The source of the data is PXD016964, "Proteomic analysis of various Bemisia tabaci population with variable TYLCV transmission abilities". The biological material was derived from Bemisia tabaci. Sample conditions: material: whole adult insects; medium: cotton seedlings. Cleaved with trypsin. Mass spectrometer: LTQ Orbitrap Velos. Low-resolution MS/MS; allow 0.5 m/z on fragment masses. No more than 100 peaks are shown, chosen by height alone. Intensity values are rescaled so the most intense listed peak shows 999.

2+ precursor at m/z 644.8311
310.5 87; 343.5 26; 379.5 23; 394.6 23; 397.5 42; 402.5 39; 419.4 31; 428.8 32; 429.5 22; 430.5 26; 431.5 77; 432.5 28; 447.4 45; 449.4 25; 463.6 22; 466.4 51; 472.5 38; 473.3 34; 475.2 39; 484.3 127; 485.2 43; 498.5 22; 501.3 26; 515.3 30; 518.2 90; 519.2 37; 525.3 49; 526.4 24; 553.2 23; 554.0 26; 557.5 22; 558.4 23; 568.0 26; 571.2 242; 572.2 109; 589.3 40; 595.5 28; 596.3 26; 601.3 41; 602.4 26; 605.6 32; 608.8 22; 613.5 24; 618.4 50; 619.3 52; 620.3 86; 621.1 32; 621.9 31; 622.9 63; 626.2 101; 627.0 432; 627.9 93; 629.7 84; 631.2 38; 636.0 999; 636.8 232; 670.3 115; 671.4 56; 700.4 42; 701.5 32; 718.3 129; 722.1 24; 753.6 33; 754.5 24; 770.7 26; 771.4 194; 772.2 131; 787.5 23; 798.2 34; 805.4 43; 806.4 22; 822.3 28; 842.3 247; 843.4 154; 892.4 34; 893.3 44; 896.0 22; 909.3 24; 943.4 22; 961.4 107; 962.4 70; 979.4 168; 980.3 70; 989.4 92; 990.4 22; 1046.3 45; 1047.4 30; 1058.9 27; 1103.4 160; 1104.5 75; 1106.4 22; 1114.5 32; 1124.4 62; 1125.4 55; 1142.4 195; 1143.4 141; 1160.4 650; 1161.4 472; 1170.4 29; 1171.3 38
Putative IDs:
1. KGGGFATVSSSYK, probability 99%
Chemical formula: C57H89N15O19
Monoisotopic mass: 1287.6459 Da
Error: +1.3 ppm
Backbone bonds with an ion: 11 of 12
Residues whose order the peaks leave open: none
Marked peaks: y4 (484.3) | y5 +S (571.2) | y6 +V (670.3) | y7 +T (771.4) | y8 +A (842.3) | y9 +F (989.4) | y11 +GG (1103.4) | y12 +G (1160.4) | b6 (518.2) | b7 +T (619.3) | b8 +V (718.3) | b9 +S (805.4) | b10 +S (892.4) | b11 +S (979.4) | b12 +Y (1142.4) | y5-H2O (553.2) | b7-H2O (601.3) | b11-H2O (961.4) | b12-H2O (1124.4) | precursor-H2O++ (636.0) | y4 13C (485.2) | b6 13C (519.2) | y5 13C (572.2) | y6 13C (671.4) | b9 13C (806.4) | y8 13C (843.4) | b11 13C (980.3) | y9 13C (990.4) | y11 13C (1104.5) | b12 13C (1143.4) | y12 13C (1161.4)